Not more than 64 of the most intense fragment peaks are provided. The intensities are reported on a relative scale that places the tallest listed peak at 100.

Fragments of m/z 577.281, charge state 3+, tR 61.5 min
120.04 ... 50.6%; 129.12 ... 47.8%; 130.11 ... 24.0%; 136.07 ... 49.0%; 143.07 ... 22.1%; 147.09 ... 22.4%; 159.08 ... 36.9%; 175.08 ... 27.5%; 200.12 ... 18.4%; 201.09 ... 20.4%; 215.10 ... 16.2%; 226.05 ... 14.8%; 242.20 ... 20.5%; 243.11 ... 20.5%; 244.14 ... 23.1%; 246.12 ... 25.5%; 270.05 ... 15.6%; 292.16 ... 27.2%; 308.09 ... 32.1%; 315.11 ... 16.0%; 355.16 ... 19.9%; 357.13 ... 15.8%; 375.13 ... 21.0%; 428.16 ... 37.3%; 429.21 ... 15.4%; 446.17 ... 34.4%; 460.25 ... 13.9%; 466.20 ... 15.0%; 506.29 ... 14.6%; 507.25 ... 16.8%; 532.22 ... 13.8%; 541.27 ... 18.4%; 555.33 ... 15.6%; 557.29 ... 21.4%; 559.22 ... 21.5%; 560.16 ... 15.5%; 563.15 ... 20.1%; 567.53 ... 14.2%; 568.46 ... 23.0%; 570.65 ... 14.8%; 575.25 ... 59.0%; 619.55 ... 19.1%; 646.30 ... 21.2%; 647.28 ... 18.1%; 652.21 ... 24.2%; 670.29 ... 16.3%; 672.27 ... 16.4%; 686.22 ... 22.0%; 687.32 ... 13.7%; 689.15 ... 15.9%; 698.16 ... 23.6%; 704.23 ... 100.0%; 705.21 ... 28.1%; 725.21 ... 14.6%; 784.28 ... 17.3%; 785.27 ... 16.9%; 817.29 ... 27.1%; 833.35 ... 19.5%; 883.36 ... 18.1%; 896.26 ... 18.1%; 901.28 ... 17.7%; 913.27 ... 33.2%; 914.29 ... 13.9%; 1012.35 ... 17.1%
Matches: {"LQE(+57.02)LENELEEAEAR": "40%", "(+57.02)-LQELENELEEAEAR": "35%"}
Precursor neutral mass: 1728.821 Da
Explained peaks (top candidate):
y(6) 704.23
y(5) 575.25
b(3) 428.16
y(4) 446.17
b(7) 913.27
y(6) 13C 705.21
y(1) 175.08
y(7) 817.29
y(2) 246.12
b(5)-H2O or y(11)^2 652.21
y(6)-H2O 686.22
y(3) 375.13
b(2) 242.20
b(4) 541.27
b(6) 784.28
b(5) 670.29
y(3)-H2O 357.13
b(7) 13C 914.29

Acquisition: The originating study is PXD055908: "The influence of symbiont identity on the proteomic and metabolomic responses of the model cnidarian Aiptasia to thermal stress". Sample organism: Exaiptasia diaphana. Sample details: material: host tissue fraction (symbionts removed). Proteolysis was carried out with trypsin. The instrument in this experiment was Orbitrap Fusion Lumos; ions were fragmented by HCD. Fragment masses are of low resolution, good to about 0.5 m/z.